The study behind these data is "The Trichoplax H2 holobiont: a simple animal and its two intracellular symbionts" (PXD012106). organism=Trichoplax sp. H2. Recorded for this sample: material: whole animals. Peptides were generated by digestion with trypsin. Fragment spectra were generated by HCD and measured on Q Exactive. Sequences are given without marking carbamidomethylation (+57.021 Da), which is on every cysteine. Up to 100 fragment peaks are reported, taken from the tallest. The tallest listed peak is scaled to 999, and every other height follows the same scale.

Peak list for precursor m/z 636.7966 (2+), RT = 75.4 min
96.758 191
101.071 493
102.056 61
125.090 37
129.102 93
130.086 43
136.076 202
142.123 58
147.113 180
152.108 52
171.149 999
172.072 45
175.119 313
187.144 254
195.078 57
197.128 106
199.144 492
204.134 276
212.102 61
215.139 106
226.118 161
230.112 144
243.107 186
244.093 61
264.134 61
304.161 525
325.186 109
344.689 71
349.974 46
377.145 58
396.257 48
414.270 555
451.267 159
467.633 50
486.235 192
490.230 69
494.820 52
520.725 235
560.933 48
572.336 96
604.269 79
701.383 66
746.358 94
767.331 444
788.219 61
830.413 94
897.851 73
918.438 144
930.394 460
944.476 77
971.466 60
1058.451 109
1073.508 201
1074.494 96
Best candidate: LTQYYNADER
Confidence: 0.99
Monoisotopic mass: 1271.5782 Da | Bond coverage: 7 of 9 | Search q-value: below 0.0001
Annotated peaks: y1 +R at 175.119, y2 +E at 304.161, y4 +AD at 490.230, y5 +N at 604.269, y6 +Y at 767.331, y7 +Y at 930.394, y8 +Q at 1058.451, b2 +LT at 215.139, y8-H2O^2+ at 520.725, b2-H2O at 197.128, b3-H2O at 325.186, a2 at 187.144, imm(Q) at 101.071, imm(E) at 102.056, imm(Y) at 136.076
Likely also present: VVENEESAPLGK, 2+, precursor 636.33. Ions: y1 at 147.113, b2 at 199.144, y2 at 204.134, y4 at 414.270, y6 at 572.336, y7 at 701.383, y10 at 1073.508